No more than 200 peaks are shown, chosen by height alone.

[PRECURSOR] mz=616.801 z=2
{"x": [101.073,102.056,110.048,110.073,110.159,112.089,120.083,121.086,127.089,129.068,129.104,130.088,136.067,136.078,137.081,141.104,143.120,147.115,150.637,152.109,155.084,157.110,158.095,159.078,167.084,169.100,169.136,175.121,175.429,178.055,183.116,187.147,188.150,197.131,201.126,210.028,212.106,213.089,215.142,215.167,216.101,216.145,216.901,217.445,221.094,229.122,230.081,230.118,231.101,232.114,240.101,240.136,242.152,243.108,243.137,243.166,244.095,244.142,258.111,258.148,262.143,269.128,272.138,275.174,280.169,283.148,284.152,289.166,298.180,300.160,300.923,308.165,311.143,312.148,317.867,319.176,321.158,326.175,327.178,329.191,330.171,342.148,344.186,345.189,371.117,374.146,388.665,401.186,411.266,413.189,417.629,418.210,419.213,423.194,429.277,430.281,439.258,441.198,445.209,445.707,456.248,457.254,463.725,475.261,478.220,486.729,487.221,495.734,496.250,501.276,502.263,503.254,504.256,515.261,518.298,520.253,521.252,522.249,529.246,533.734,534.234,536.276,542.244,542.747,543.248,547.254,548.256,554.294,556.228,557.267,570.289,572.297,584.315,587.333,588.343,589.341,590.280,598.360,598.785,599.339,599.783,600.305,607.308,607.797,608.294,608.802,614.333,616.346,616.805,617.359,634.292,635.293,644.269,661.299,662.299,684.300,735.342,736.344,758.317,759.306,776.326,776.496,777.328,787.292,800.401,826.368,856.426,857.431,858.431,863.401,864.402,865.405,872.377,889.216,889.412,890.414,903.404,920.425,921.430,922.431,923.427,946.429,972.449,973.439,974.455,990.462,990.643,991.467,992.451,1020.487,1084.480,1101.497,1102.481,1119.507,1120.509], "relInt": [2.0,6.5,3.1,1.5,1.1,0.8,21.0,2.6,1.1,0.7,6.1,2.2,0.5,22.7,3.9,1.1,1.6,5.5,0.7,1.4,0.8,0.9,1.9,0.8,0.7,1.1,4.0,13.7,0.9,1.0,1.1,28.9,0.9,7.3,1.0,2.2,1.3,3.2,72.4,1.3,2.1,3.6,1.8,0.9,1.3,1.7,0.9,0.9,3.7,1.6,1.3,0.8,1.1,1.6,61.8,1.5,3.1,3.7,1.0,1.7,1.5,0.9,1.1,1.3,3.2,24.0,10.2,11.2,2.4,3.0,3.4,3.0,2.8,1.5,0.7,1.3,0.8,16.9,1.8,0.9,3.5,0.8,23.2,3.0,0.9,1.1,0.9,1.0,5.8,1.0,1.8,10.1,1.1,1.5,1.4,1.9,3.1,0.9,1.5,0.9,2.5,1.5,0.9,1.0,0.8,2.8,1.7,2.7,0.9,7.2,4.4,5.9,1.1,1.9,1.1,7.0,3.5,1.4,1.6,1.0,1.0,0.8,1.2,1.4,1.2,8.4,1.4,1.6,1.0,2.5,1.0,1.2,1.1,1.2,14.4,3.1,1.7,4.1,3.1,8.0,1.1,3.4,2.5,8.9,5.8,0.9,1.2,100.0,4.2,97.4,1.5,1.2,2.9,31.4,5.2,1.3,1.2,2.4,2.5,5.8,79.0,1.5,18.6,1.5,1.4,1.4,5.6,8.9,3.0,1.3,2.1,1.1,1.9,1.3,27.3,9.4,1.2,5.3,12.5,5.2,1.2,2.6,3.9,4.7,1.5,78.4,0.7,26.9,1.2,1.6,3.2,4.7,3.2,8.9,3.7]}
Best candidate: LETIDNEENR (prob. 99%)
Mods: none
Formula: C49H81N15O22
Backbone bonds with an ion: 9 of 9
Protein match: DNA polymerase III PolC-type (polC, A0A9Q3SYX5)
Species: Leuconostoc gasicomitatum
Neutral mass: 1231.587 Da
Interpreted peaks: 102.056 imm(E); 112.089 imm(R-NH3); 157.110 y1-H2O; 158.095 y1-NH3; 175.121 y1; 201.126 int(ID-CO); 213.089 int(ET-H2O); 215.142 a2; 216.101 int(NE-CO); 216.145 a2 13C; 229.122 int(ID); 230.081 int(DN); 231.101 int(ET); 243.137 b2; 244.095 int(NE); 244.142 b2 13C; 272.138 y2-NH3; 289.166 y2; 326.175 b3-H2O; 327.178 b3-H2O 13C; 330.171 int(TID); 344.186 b3; 345.189 b3 13C; 388.665 y6²⁺; 401.186 y3-NH3; 418.210 y3; 419.213 y3 13C; 439.258 b4-H2O; 445.209 y7²⁺; 445.707 y7²⁺ 13C; 486.729 y8-H2O²⁺; 487.221 y8-NH3²⁺; 495.734 y8²⁺; 529.246 y4-H2O; 547.254 y4; 548.256 y4 13C; 554.294 b5-H2O; 572.297 b5; 607.797 precursor-H2O²⁺; 608.294 precursor-H2O²⁺ 13C; 608.802 precursor-H2O²⁺ 13C2; 644.269 y5-NH3; 661.299 y5; 662.299 y5 13C; 758.317 y6-H2O; 759.306 y6-NH3; 776.326 y6; 777.328 y6 13C; 889.412 y7; 890.414 y7 13C; 972.449 y8-H2O; 973.439 y8-NH3; 990.462 y8; 991.467 y8 13C; 1101.497 y9-H2O; 1102.481 y9-NH3; 1119.507 y9; 1120.509 y9 13C
Likely interfering peptide: FYGGATNPM(ox)EK (2+), giving 147.115 y1; 311.143 b2; 423.194 y3; 520.253 y4; 634.292 y5; 735.342 y6; 863.401 y8; 920.425 y9

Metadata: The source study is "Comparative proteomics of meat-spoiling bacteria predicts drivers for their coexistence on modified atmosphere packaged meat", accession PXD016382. The sample: material: bacterial cells; medium: meat simulation medium; time: exponential growth phase. The proteins had been digested by trypsin. The mass spectrometer used was Q Exactive HF-X, with HCD as the fragmentation method.